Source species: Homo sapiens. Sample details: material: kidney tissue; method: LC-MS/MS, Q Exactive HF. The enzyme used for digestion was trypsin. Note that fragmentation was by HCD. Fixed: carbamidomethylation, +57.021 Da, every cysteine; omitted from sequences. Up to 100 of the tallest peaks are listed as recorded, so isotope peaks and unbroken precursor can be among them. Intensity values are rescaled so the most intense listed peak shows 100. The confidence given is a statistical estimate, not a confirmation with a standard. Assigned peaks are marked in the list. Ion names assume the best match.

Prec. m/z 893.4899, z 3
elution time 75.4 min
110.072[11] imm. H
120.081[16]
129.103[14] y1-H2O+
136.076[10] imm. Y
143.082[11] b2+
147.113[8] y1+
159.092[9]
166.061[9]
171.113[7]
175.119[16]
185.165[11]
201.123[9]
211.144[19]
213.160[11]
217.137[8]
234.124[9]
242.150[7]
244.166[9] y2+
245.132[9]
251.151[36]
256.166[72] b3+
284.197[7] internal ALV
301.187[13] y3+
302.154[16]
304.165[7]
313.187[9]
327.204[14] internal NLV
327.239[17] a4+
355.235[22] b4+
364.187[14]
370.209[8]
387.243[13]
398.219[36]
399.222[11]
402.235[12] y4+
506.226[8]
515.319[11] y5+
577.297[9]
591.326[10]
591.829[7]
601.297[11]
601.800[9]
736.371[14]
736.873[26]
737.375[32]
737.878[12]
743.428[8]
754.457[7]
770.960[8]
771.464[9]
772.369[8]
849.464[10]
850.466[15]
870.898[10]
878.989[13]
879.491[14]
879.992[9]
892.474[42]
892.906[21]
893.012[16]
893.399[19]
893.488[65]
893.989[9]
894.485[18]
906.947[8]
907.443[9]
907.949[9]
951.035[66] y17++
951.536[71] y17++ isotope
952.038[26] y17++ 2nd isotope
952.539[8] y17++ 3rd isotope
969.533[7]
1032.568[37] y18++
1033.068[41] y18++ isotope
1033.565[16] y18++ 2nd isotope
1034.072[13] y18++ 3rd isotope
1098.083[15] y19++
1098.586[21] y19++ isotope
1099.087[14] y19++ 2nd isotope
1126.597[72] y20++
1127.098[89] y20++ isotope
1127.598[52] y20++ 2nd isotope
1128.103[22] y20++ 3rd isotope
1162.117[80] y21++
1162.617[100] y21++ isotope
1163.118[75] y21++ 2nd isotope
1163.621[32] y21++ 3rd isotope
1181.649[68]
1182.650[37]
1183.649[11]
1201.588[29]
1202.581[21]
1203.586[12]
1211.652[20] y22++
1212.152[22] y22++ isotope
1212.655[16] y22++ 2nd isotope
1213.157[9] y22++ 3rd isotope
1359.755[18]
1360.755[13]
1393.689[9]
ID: AALVAGMYPNLVHVDRENLVLTGPK with an M+1 precursor
How sure: probable
Modifications: none
Chemical formula: C120H197N33O34S
Calculated mass: 2676.4421 Da
Matched intensity: 54%
Backbone bonds with an ion: 12 of 24
Source protein: 3'-5' RNA helicase YTHDC2 (YTHDC2, Q9H6S0)
Taxon: Homo sapiens
Neutral mass: 2677.448 Da (M+1 peak)